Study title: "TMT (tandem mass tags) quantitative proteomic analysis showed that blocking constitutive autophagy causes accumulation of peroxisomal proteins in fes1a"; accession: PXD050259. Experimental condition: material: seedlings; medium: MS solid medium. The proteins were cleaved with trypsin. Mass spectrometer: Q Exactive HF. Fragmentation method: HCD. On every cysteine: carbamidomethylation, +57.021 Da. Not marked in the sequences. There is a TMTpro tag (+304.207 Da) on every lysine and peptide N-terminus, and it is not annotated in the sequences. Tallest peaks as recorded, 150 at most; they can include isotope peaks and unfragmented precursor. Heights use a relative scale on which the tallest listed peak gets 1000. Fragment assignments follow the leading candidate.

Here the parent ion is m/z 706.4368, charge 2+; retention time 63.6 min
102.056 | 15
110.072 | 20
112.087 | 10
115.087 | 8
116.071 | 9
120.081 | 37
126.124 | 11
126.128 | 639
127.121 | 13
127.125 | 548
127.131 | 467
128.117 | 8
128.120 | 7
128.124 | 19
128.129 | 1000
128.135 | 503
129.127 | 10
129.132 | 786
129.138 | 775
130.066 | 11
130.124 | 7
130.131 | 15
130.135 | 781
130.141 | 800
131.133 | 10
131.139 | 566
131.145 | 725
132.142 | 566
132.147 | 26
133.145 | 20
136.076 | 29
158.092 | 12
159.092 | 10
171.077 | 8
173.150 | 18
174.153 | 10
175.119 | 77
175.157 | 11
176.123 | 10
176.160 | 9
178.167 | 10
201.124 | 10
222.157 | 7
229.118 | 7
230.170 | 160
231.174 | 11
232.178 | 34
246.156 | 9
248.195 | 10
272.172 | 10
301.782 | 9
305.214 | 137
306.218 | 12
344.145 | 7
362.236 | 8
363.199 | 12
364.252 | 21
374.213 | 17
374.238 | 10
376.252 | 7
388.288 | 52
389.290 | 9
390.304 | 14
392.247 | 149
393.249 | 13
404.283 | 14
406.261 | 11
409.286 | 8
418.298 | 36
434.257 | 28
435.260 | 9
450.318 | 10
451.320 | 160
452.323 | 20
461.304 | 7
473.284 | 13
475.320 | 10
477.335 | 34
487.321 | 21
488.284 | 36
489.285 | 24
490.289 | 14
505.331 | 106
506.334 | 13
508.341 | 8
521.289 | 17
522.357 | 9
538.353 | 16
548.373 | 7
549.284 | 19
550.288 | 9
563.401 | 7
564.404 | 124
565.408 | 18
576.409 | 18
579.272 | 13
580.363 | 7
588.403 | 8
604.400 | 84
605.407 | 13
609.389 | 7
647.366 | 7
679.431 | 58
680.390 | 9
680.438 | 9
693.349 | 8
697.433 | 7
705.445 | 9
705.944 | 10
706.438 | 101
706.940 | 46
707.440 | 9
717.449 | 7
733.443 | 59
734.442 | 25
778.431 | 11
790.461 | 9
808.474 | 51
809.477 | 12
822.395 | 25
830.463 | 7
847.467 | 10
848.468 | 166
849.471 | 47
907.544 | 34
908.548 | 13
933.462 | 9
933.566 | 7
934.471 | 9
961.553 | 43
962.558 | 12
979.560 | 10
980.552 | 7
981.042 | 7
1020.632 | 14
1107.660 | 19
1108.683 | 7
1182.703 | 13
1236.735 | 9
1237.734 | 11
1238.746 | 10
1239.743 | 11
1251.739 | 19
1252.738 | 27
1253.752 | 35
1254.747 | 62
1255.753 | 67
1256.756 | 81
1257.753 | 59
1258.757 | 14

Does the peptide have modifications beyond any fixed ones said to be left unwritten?
Nope.

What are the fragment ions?
* 102.056 = imm. E
* 126.124 = tag reporter
* 126.128 = tag reporter
* 127.121 = tag reporter
* 127.125 = tag reporter
* 127.131 = tag reporter
* 128.124 = tag reporter
* 128.129 = tag reporter
* 128.135 = tag reporter
* 129.127 = tag reporter
* 129.132 = tag reporter
* 129.138 = tag reporter
* 130.131 = tag reporter
* 130.135 = tag reporter
* 130.141 = tag reporter
* 131.133 = tag reporter
* 131.139 = tag reporter
* 131.145 = tag reporter
* 132.142 = tag reporter
* 132.147 = tag reporter
* 133.145 = tag reporter
* 201.124 = internal-VE-CO
* 229.118 = internal-VE
* 305.214 = tag ion
* 306.218 = tag ion isotope
* 344.145 = internal-VED
* 364.252 = a1
* 392.247 = b1
* 393.249 = b1 isotope
* 451.320 = y1
* 452.323 = y1 isotope
* 477.335 = a2
* 487.321 = b2-H2O
* 505.331 = b2
* 506.334 = b2 isotope
* 564.404 = y2
* 565.408 = y2 isotope
* 576.409 = a3
* 604.400 = b3
* 605.407 = b3 isotope
* 679.431 = y3
* 680.438 = y3 isotope
* 697.433 = prec-H2O++
* 705.445 = a4
* 706.438 = prec++
* 706.940 = prec++ isotope
* 707.440 = prec++ 2nd isotope
* 733.443 = b4
* 734.442 = b4 isotope
* 790.461 = y4-H2O
* 808.474 = y4
* 809.477 = y4 isotope
* 830.463 = b5-H2O
* 848.468 = b5
* 849.471 = b5 isotope
* 907.544 = y5
* 908.548 = y5 isotope
* 961.553 = b6
* 962.558 = b6 isotope
* 1020.632 = y6

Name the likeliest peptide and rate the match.
- SIVEDLK | 99%

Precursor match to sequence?
With a calculated m/z of 706.4362, the error comes to +0.8 ppm.